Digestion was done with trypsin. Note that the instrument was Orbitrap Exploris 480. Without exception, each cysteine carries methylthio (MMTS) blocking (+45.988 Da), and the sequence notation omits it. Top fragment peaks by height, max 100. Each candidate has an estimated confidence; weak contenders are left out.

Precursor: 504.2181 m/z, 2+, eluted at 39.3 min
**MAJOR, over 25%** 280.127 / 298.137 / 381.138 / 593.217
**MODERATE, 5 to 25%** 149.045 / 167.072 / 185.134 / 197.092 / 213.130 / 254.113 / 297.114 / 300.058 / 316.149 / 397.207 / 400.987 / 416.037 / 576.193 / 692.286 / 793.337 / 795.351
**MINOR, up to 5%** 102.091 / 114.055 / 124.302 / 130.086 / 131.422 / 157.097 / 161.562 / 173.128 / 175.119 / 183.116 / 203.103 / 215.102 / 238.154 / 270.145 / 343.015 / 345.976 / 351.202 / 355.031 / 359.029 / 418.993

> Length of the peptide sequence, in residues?
Length: 9 residues.

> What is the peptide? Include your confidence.
[Acetyl]-ATTVPDGCR [0.99]

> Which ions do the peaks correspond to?
593.217: y5
298.137: b3-H2O
381.138: y3
692.286: y6
793.337: y7
197.092: b2-H2O
297.114: y5 2+
397.207: b4-H2O
316.149: b3
576.193: y5-NH3
175.119: y1
215.102: b2
114.055: b1
203.103: internal-TT

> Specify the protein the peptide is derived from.
Retinoic acid-induced protein 3 (GPRC5A, Q8NFJ5), residues 2 to 10.

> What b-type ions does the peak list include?
b1, b2 and b3.